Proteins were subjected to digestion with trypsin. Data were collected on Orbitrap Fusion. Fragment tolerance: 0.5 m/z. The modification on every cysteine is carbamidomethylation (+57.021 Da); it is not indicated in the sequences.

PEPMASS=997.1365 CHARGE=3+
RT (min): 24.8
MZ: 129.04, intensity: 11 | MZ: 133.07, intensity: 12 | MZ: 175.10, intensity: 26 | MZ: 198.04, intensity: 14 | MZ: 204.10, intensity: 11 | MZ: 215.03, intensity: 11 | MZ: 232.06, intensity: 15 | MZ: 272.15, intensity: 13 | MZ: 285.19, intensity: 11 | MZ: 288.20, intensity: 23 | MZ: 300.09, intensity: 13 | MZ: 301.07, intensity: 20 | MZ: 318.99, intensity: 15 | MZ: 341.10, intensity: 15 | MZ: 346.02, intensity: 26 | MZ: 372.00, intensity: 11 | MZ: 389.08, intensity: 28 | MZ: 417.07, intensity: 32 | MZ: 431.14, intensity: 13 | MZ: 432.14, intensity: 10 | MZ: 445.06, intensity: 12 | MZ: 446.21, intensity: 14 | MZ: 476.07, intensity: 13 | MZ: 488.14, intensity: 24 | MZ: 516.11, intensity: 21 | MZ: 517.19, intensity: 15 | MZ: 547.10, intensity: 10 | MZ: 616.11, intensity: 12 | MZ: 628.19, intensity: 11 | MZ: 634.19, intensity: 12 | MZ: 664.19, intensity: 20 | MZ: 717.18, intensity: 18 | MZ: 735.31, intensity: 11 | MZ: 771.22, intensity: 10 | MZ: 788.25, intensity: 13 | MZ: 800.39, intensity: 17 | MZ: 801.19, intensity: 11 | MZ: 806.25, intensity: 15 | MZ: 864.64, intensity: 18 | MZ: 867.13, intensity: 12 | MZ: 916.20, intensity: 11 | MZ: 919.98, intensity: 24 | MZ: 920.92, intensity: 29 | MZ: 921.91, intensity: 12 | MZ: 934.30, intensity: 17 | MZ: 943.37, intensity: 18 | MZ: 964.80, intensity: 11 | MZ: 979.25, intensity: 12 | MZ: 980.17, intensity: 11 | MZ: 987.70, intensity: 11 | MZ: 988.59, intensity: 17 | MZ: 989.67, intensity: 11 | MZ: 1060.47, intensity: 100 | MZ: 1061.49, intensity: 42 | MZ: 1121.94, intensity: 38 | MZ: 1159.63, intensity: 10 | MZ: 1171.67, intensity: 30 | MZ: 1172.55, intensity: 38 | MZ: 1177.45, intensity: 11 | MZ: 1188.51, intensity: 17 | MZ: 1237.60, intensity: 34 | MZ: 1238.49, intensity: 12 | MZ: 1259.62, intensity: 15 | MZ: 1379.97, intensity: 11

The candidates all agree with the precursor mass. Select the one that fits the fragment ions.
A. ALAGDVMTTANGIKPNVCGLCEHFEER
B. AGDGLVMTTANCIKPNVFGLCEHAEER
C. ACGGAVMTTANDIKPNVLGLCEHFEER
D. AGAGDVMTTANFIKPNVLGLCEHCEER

Answer: C

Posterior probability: 0.99
Labelled peaks: 175.10 [y1+]; 717.18 [y5+]; 800.39 [y13++]; 864.64 [y14++]; 920.92 [y15++]; 1121.94 [y19++]; 1172.55 [y20++]; 1237.60 [y21++]; 232.06 [b2+]; 346.02 [b4+]; 417.07 [b5+]; 516.11 [b6+]; 735.31 [b15-H2O++]; 389.08 [a5+]; 488.14 [a6+]